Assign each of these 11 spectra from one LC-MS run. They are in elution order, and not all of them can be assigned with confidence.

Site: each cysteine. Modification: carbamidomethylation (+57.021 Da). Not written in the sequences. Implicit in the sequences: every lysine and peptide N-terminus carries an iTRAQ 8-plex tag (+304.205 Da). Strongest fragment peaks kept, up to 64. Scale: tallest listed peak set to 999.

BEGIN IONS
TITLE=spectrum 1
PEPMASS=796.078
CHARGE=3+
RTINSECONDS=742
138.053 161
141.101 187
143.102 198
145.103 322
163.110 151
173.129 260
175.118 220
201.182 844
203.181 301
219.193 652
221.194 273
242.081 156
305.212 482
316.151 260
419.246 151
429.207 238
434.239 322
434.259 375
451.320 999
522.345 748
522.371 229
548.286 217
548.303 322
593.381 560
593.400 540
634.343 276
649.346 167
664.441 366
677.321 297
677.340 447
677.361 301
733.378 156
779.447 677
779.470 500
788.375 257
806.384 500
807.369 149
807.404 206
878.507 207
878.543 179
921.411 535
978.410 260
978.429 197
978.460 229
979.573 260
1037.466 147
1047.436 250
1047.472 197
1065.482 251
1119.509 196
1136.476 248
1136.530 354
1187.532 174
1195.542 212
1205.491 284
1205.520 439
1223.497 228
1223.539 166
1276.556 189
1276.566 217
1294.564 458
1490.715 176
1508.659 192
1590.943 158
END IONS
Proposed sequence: ENEEN[Deamidated]GSASALTVDAAAK 98%
Modifications: deamidation on N5
Explained intensity: 47%
Bonds covered: 15 of 17
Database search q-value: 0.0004
Precursor neutral mass: 2385.212 Da
Labelled peaks:
y1	451.320
y2	522.345
y5	779.447
y3	593.400
b5	921.411
b4	806.384
intact tag	305.212
b10	1294.564
b3	677.340
b9-H2O	1205.520
b1	434.259
y4	664.441
b2	548.303
y7	979.573
internal TVD	316.151
b4-H2O	788.375
b7	1065.482
b7-H2O	1047.436
a9	1195.542
b6	978.429
b10-H2O	1276.556
b12-H2O	1490.715
a3	649.346
b9	1223.539
a7	1037.466

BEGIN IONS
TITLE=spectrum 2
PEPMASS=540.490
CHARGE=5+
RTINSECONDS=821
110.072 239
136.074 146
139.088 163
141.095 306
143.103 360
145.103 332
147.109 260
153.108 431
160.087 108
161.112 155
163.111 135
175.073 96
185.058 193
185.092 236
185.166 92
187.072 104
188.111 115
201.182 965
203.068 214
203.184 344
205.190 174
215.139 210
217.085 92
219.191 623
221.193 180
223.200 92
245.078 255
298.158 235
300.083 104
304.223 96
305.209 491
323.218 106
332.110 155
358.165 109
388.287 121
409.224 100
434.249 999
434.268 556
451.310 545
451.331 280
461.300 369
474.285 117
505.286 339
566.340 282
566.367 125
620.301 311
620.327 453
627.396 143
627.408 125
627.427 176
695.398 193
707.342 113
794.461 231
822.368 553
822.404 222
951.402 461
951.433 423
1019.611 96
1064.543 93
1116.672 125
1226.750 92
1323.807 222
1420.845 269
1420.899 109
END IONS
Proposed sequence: EADSDELVDPPKVEDK 99%
Modifications: only the fixed ones
Explained intensity: 34%
Bonds covered: 13 of 15
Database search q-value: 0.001
Precursor neutral mass: 2697.414 Da
Termini: one end was not made by the enzyme
Labelled peaks:
b1	434.249
b5	822.368
y1	451.310
intact tag	305.209
b3	620.327
b6	951.433
b2	505.286
y2	566.340
y7	1420.845
y4	794.461
y6	1323.807
y3	695.398
internal PPK	627.408
y7+++	474.285
b4	707.342
y5	1226.750

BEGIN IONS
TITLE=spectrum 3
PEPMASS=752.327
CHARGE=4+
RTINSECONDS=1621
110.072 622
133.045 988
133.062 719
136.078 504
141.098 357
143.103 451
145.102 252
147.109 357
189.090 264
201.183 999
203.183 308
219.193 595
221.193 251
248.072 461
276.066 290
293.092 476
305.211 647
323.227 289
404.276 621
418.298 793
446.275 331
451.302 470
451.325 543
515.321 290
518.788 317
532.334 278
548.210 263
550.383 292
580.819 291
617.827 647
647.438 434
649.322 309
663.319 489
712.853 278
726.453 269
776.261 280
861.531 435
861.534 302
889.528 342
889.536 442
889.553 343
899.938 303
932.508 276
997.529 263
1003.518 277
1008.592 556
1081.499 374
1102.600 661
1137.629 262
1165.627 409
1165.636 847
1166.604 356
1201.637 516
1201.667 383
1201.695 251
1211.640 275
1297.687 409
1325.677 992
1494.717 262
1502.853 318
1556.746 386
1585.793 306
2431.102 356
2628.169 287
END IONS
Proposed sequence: RAPPYFECVCVDTFDHCPASCN 90%
Modifications: only the fixed ones
Explained intensity: 26%
Bonds covered: 10 of 21
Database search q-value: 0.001
Precursor neutral mass: 3005.279 Da
Termini: one end was not made by the enzyme
Labelled peaks:
b8	1325.677
y1	133.062
intact tag	305.211
imm(H)	110.072
imm(Y)	136.078
y2	293.092
b7	1165.627
b15++	1081.499
b5	889.528
b6++	518.788
b12++	899.938
y2-NH3	276.066
b2-NH3	515.321
b4	726.453
y5	548.210
a7	1137.629

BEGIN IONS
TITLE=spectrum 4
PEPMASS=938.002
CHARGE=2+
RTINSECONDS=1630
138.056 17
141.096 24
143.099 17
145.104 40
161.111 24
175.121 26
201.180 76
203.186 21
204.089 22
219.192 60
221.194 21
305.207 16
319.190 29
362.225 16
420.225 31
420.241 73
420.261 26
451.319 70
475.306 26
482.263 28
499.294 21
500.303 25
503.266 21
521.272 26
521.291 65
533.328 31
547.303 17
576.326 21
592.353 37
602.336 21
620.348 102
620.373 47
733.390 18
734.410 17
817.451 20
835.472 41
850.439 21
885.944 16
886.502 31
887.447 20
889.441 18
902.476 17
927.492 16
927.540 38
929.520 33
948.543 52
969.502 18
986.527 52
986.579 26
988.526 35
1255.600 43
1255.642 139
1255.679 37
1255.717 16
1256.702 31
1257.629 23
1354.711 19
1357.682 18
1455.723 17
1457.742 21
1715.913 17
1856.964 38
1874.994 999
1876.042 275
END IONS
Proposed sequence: N[Deamidated]TVPGDVSAMVPGGIR 80%
Precursor neutral mass: 1873.989 Da
Labelled peaks:
precursor	1874.994
y13	1255.642
b3	620.348
b1	420.241
b2	521.291
y10	986.527
a3	592.353
b7	988.526
y5-NH3	482.263
y1	175.121
y5	499.294
b3-H2O	602.336
y14	1354.711
y10-NH3	969.502
b6	889.441
b12-H2O	1455.723

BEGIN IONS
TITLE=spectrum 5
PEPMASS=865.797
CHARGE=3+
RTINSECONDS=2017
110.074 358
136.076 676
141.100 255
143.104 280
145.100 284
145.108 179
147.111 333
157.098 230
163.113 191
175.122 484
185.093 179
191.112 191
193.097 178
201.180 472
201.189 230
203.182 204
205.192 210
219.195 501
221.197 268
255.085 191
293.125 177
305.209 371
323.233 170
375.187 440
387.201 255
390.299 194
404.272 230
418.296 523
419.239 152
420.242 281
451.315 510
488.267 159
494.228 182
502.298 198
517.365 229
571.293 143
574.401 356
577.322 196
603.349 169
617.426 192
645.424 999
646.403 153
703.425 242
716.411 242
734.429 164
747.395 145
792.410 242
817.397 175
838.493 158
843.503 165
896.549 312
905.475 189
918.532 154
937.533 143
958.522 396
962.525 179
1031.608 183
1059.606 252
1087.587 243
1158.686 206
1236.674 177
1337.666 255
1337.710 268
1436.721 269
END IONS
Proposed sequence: LVGAPPGYVGYEEGGQLTEVVR selected as M+1 99%
Modifications: only the fixed ones
Explained intensity: 32%
Bonds covered: 11 of 21
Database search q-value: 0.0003
Precursor neutral mass: 2594.369 Da (M+1 peak)
Labelled peaks:
b4	645.424
imm(Y)	136.076
b1	418.296
y1	175.122
y9	958.522
b7	896.549
y13	1436.721
b8	1059.606
y10	1087.587
b2	517.365
b9	1158.686
y4	502.298
a1	390.299
a4	617.426
y5	603.349

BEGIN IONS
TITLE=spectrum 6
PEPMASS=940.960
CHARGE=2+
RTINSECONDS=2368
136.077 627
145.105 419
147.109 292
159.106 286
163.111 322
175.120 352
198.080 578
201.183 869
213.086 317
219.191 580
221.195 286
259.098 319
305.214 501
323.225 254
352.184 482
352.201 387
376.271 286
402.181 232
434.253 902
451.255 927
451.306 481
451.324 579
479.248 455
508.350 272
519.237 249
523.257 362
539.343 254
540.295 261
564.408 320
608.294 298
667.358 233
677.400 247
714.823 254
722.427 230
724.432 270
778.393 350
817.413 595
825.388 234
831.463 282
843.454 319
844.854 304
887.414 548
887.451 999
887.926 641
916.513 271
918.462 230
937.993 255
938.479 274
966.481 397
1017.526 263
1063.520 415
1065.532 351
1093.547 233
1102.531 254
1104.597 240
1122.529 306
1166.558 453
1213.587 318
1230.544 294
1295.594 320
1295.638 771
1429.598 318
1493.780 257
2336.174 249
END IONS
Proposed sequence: ETDQGIDFFFSNR selected as M+1 65%
Precursor neutral mass: 1879.905 Da (M+1 peak)
Labelled peaks:
b1	434.253
y6	817.413
intact tag	305.214
b7	1063.520
y4	523.257
y1	175.120
b4	778.393
y10-NH3	1213.587
y12-H2O++	714.823
y9	1102.531

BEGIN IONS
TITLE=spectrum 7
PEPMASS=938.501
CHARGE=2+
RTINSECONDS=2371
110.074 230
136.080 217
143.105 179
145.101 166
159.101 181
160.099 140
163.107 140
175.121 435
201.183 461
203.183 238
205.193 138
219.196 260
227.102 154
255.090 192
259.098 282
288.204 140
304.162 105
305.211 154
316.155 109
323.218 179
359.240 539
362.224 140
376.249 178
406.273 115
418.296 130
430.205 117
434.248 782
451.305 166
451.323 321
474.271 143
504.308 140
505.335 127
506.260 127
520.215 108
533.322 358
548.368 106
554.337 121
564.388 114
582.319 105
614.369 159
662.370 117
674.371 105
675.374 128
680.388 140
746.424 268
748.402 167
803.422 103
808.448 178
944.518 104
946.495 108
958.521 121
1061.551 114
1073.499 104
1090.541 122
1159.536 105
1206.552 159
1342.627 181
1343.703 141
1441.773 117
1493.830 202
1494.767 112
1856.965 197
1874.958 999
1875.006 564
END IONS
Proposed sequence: EVFQYTESLDALR selected as M+1 99%
Modifications: only the fixed ones
Explained intensity: 27%
Bonds covered: 10 of 12
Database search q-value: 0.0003
Precursor neutral mass: 1874.987 Da (M+1 peak)
Labelled peaks:
b1	434.248
y3	359.240
y1	175.121
b2	533.322
b4	808.448
intact tag	305.211
y4	474.271
y2	288.204
b3	680.388
y6 isotope	675.374
a2	505.335
b3-H2O	662.370
y6	674.371
y7	803.422

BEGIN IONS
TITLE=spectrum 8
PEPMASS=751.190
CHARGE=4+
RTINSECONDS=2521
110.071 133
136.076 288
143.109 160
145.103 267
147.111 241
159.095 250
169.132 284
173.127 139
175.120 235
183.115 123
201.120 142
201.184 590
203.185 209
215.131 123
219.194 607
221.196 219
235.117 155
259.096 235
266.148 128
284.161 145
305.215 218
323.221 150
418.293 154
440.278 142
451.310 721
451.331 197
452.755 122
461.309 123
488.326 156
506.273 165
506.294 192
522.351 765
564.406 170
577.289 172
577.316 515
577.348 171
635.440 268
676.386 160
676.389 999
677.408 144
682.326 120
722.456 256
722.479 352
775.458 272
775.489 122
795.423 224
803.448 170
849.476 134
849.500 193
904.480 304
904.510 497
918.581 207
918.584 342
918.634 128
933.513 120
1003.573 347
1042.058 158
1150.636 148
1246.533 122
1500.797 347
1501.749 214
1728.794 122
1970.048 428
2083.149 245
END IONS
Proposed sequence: SNAVVEVFEKEELPVSLAK selected as M+1 99%
Modifications: only the fixed ones
Explained intensity: 40%
Bonds covered: 13 of 18
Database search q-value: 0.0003
Precursor neutral mass: 3000.731 Da (M+1 peak)
Labelled peaks:
b4	676.389
y2	522.351
y1	451.310
b3	577.316
b6	904.510
b12	1970.048
y4	722.479
b7	1003.573
y6	918.584
b5	775.458
y3	635.440
b13	2083.149
b2	506.294
b8	1150.636
internal PVS	284.161
internal PVS-H2O	266.148

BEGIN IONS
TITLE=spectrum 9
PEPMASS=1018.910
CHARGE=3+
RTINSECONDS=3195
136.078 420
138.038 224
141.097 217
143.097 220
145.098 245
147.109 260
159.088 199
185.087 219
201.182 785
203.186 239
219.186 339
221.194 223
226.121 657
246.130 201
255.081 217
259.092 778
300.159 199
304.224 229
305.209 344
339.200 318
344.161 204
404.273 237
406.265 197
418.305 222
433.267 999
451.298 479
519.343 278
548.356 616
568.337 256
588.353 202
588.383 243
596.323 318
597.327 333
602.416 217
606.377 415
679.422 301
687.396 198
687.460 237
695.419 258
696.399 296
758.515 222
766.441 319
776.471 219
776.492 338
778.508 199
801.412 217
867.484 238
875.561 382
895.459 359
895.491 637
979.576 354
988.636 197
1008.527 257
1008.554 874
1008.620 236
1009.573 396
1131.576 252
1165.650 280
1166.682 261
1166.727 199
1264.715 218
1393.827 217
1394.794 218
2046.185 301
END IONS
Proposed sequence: unidentified
Precursor neutral mass: 3053.708 Da

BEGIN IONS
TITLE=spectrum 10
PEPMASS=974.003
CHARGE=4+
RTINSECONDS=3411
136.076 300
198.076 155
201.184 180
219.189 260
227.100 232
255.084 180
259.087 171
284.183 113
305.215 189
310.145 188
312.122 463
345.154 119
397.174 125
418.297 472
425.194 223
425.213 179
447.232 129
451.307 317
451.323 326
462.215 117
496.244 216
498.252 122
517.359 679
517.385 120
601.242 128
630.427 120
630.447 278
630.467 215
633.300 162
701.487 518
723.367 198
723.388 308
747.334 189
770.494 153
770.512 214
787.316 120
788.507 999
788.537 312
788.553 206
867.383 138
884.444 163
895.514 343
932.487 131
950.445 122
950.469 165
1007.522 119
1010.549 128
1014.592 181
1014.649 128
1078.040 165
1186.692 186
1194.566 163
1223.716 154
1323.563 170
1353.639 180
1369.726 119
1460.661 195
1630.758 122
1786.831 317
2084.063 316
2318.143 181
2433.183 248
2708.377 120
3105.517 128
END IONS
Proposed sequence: LVLASPETASDADYAAILGVIGHEYFHNWTGNR selected as M+1 99%
Modifications: only the fixed ones
Explained intensity: 48%
Bonds covered: 18 of 32
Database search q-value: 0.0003
Precursor neutral mass: 3891.983 Da (M+1 peak)
Labelled peaks:
b5	788.507
b2	517.359
b4	701.487
b1	418.297
y15	1786.831
y18	2084.063
imm(Y)	136.076
b3	630.447
y21	2433.183
b5-H2O	770.512
y11	1460.661
intact tag	305.215
b9	1186.692
y20	2318.143
y24++	1353.639
y10	1323.563
y19++	1078.040
y16++	950.469
y9	1194.566
y5	633.300
y7-NH3	867.383
y4	447.232
internal PETASD	601.242
y13	1630.758
internal WTG	345.154

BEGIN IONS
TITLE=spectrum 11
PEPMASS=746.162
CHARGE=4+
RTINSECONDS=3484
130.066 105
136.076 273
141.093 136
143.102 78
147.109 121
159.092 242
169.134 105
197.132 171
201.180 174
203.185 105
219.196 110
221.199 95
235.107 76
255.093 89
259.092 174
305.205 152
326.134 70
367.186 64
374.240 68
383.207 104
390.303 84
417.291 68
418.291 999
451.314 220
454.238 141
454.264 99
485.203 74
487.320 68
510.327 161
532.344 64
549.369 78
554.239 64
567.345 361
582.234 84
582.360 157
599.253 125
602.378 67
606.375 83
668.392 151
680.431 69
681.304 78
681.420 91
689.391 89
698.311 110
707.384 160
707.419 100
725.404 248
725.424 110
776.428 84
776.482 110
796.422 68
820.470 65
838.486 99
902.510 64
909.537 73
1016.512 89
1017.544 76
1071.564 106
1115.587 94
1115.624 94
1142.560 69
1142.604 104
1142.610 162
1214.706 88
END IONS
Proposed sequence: TVTTSYNALFLGSAN[Deamidated]TLLQVMK 40% / TVTTSYNALFLGSANTLLQVMK selected as M+1 40% / TVTTSYNALFLGSANTLLQ[Deamidated]VMK 5%
The 1 Da shift has two readings: isotope or deamidation.
Precursor neutral mass: 2980.619 Da
Labelled peaks for the leading candidate:
imm(Y)	136.076
y11-NH3++	725.404
y1	451.314
y2	582.360
b7	1071.564
b8	1142.604
b4	707.419
y3	681.420
b3	606.375
b2-H2O	487.320

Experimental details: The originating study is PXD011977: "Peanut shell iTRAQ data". Taxon: Arachis hypogaea. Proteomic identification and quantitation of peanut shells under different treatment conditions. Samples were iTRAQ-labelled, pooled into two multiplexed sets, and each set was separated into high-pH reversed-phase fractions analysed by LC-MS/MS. Experimental condition: run type: fraction series; material: shell; extract: high-pH reversed-phase peptide fraction; itraq channels: mixed treatment conditions. Enzymatic digestion was performed using trypsin. Tandem mass spectra were obtained on TripleTOF 5600.